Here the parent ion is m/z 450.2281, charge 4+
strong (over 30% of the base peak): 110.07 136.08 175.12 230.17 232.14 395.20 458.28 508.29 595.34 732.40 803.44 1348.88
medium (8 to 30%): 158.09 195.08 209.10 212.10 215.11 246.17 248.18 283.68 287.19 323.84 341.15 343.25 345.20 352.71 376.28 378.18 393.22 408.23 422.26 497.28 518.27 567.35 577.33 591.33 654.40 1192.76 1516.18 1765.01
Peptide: [+229.1629]-IDHHAPNEM[+15.9949]LYGR - high
Mods: a TMT 6/10/11-plex tag on the N-terminus and oxidation on M9 | Chemical formula: C75[13C]4H121N22[15N]O23S | Precursor error: +0.1 ppm | Explained intensity: 77% | Bonds covered: 9 of 12 | From protein: Glutathione S-transferase LANCL1 (LANCL1, A0A8C0SMD9) | Protein's organism: Canis lupus | Measured neutral mass: 1796.883 Da
Fragment annotation: [(175.12, "y1"), (232.14, "y2"), (395.20, "y3"), (508.29, "y4"), (343.25, "b1"), (458.28, "b2"), (595.34, "b3"), (732.40, "b4"), (803.44, "b5"), (158.09, "y1-NH3"), (215.11, "y2-NH3"), (378.18, "y3-NH3"), (591.33, "y5-CH4SO"), (577.33, "b3-H2O"), (393.22, "b5-H2O²⁺"), (567.35, "a3"), (209.10, "HA internal"), (212.10, "PN internal"), (341.15, "PNE internal"), (110.07, "imm H"), (136.08, "imm Y"), (230.17, "cleaved tag")]

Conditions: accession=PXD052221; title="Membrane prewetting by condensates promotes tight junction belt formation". Sample: Canis lupus familiaris. Sample conditions: strain: MDCK-II. The protease used was trypsin. Instrument | Orbitrap Fusion Lumos.